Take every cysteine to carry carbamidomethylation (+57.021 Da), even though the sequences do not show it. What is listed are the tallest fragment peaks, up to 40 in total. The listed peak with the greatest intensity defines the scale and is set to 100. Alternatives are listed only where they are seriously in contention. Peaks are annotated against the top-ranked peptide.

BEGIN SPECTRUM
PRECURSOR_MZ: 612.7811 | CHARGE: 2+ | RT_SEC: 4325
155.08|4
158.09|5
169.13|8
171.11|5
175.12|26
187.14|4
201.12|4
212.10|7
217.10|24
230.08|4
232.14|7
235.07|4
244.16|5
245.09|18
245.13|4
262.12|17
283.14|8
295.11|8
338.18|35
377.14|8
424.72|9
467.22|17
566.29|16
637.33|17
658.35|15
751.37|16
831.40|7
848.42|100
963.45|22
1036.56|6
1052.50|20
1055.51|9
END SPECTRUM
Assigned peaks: y1 +R (175.12) | y2 +Y (338.18) | y3 +E (467.22) | y4 +V (566.29) | y5 +A (637.33) | y6 +N (751.37) | y7 +P (848.42) | y7 2+ (424.72) | y8 +D (963.45) | b2 +FN (262.12) | b3 +D (377.14) | y1-NH3 (158.09) | y7-NH3 (831.40) | b2-NH3 (245.09) | internal AV (171.11) | internal PN (212.10) | internal ND (230.08) | internal PNA (283.14)
Best hit: FNDPNAVEYR
Reliability: strong, 90%
Chemical formula: C54H77N15O18; Explained intensity: 73%; Bond coverage: 8 of 9; Neutral mass: 1223.548 Da; Termini: one end was not made by the enzyme

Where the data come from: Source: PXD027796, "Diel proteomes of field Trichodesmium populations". Conditions of this sample: organism: Trichodesmium; material: colonies of mixed morphology; setting: open ocean surface, subtropical Atlantic; extract: SDS protein extract, tryptic digest. Proteins were proteolysed with trypsin. Source instrument: Q Exactive HF.